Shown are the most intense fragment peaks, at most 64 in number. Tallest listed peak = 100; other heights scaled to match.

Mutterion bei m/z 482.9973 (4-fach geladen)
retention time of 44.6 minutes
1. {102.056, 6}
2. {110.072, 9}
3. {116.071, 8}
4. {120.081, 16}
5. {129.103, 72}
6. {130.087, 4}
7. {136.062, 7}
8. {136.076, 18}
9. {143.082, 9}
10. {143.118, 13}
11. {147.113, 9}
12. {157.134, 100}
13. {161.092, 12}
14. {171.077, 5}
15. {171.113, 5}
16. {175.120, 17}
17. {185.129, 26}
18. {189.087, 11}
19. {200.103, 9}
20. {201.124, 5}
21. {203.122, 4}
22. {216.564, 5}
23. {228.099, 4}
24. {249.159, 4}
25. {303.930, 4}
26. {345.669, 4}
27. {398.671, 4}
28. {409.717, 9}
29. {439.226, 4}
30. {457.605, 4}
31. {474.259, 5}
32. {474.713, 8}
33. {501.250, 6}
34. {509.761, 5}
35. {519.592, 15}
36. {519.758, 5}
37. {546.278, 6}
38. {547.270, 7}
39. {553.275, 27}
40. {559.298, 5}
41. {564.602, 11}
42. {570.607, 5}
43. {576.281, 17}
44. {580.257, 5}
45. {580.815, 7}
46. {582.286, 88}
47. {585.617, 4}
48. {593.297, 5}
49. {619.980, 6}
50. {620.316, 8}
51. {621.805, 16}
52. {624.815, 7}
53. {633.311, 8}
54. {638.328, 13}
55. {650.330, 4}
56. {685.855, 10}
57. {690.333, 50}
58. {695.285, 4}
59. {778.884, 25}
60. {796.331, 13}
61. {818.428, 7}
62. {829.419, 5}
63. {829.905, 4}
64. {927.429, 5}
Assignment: ALSTGEKGFGYKGSSFHR
P(correct): 0.99
Modified residues: none | Chemical formula: C86H129N25O26 | Calculated monoisotopic mass: 1927.9541 Da | Matched intensity: 64% | Bonds covered: 13 of 17 | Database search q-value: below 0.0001 | Source protein: Peptidyl-prolyl cis-trans isomerase A (Ppia, P17742) | Organism: Mus musculus | Order taken from the database: G5-E6, G10-Y11, S15-H17
Identified fragments:
mz,ion
157.134,a2+
582.286,y16+++
690.333,y6+
553.275,y15+++
185.129,b2+
778.884,y14++
136.076,Imm-Y
175.120,y1+
621.805,y11++
120.081,Imm-F
519.592,y14+++
161.092,int. ST-CO
189.087,int. ST
685.855,y12++
409.717,y7++
110.072,Imm-H
633.311,y5+
620.316,y17+++ isotope
818.428,y7+
547.270,b11-H2O++
619.980,y17+++
546.278,y4+
102.056,Imm-E
519.758,y9++
201.124,int. LS
171.077,int. ST-H2O
593.297,y10++
585.617,b17+++
345.669,y6++

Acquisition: The sample under study is from Mus musculus. Sample details: genotype: wild type; health: healthy. Proteins were cut into peptides with trypsin. The peptide ions were fragmented by HCD; the mass spectrometer was Q Exactive HF-X.